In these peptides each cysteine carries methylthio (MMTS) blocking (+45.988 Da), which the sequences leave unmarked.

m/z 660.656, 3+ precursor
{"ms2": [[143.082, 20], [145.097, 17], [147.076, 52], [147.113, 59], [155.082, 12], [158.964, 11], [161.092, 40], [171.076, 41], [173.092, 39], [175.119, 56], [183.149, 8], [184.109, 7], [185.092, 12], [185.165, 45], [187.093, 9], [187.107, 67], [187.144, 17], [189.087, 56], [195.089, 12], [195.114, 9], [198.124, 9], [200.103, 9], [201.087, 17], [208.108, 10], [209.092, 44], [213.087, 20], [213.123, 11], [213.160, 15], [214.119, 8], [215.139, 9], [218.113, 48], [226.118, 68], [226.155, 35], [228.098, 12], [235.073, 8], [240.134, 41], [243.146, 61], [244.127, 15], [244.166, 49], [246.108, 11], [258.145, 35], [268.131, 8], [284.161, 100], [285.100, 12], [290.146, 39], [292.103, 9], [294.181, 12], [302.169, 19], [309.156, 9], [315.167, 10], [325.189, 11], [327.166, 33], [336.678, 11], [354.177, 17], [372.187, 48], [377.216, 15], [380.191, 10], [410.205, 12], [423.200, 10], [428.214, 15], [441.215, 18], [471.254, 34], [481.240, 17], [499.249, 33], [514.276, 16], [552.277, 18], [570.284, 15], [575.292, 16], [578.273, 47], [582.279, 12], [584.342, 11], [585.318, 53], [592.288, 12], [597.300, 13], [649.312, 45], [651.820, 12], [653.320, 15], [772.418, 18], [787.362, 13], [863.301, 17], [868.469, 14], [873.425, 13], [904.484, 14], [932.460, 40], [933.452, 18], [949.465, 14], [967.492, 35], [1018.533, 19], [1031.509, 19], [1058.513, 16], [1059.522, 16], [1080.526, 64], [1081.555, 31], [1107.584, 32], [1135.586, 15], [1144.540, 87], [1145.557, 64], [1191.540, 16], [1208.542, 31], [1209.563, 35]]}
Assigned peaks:
147.113	y1
161.092	a2
171.076	b2-H2O
189.087	b2
284.161	b3-H2O
294.181	y2
302.169	b3
354.177	internal-NKE-H2O
372.187	internal-NKE
377.216	y3-CH4SO
441.215	y3
471.254	internal-VNKE
514.276	y4-CH4SO
578.273	y4
649.312	y5
772.418	b7
932.460	y8-CH4SO
1144.540	y10-CH4SO
1208.542	y10
Interpretation: STLVNKEPDSM(+15.99)LAHM(+15.99)FK
Reliability: 99%
Other contenders: nothing close
Mods: oxidation on M11 and oxidation on M15; Chemical formula: C85H138N22O28S2; Calculated mass: 1978.9492 Da; Matched intensity: 29%; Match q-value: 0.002; Protein: BTB/POZ domain-containing protein KCTD9 (KCTD9, Q7L273); Organism: Homo sapiens

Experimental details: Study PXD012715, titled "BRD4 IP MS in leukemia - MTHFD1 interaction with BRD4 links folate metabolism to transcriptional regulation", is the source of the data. In terms of species, the sample is from Homo sapiens. Conditions of this sample: strain: MV4-11; material: nuclear extract of leukemia cells; treatment: anti-BRD4 pull-down; extract: BRD4 immunopurification, on-bead digest. enzyme=trypsin. Note that the data were acquired on Q Exactive with HCD fragmentation.